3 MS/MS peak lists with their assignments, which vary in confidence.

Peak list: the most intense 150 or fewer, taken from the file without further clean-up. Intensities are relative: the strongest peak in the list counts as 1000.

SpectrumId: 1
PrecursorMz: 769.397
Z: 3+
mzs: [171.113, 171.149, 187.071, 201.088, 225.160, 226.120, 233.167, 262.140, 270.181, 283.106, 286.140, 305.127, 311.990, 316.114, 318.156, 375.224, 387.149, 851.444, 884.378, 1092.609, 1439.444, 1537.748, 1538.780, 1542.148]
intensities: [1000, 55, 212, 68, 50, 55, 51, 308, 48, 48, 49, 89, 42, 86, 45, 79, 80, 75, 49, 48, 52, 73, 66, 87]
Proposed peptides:
  AVVGEEALSNEDKLSLEFLDK (very likely, 90%)
Mods: none | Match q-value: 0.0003 | Source protein: Vacuolar proton pump subunit B (SMACR_06242, A0A8S8ZRD6) | Species: Sordaria macrospora | Precursor neutral mass: 2305.169 Da
Peaks accounted for:
171.113	b2
187.071	internal GE
201.088	internal EA
262.140	y2
270.181	b3
286.140	internal VGE
316.114	internal GEE
375.224	y3
387.149	internal GEEA
851.444	y7
1537.748	y13

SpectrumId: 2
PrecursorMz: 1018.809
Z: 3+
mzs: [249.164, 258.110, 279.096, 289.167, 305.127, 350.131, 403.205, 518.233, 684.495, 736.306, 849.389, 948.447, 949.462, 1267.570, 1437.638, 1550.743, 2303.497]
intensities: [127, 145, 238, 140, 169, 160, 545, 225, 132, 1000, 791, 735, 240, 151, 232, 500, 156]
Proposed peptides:
  TLYDAELSQMQSHISDTSVVLSMDNNR (toss-up, 60%)
  ALYDAELSQM(ox)QTHISDTSVVLSMDNNR (long shot, 30%)
Different peptides fit this precursor.
Precursor neutral mass: 3053.405 Da
Peaks accounted for for the leading candidate:
279.096	internal YD
289.167	y2
403.205	y3
518.233	y4
736.306	y6
849.389	y7
948.447	y8
1437.638	y13
1550.743	y14

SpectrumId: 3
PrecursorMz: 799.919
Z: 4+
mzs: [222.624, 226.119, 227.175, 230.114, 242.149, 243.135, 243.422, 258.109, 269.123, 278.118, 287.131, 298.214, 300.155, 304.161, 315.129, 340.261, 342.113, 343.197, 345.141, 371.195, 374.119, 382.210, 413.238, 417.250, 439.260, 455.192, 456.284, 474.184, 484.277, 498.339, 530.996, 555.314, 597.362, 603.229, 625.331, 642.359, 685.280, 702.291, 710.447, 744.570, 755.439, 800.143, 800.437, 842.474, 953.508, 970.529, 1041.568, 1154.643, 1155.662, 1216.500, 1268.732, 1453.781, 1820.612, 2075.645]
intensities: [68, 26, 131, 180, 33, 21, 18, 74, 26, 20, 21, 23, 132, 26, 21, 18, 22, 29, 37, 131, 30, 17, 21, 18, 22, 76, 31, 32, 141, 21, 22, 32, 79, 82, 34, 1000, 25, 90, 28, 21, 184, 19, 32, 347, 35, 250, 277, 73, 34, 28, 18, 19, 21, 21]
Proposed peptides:
  TQDEEVGDGTTTVIILAGEILAQSLPQLER (very likely, 90%)
Mods: none | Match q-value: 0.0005 | Source protein: T-complex protein 1 subunit gamma (SMACR_02519, A0A8S8ZL63) | Species: Sordaria macrospora | Precursor neutral mass: 3195.647 Da
Peaks accounted for:
226.119	internal PQ
227.175	internal II
230.114	b2
242.149	internal QL
243.135	internal EI
258.109	internal AGE
287.131	y2-NH3
298.214	internal ILA
300.155	internal GEI
304.161	y2
340.261	internal IIL
345.141	b3
371.195	internal QLE
374.119	internal DEE
413.238	internal GEIL
417.250	y3
474.184	b4
603.229	b5
625.331	y5-NH3
642.359	y5
702.291	b6
755.439	y6
842.474	y7
953.508	y8-NH3
970.529	y8
1041.568	y9
1154.643	y10
1216.500	b12-H2O
1453.781	y13

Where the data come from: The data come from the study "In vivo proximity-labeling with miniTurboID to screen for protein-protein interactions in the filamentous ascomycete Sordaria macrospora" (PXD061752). The sample comes from Sordaria macrospora. Digest: trypsin. Spectrometer: Q Exactive HF. The peak lists were processed by MaxQuant, which moves fragments of known charge to their 1+ m/z.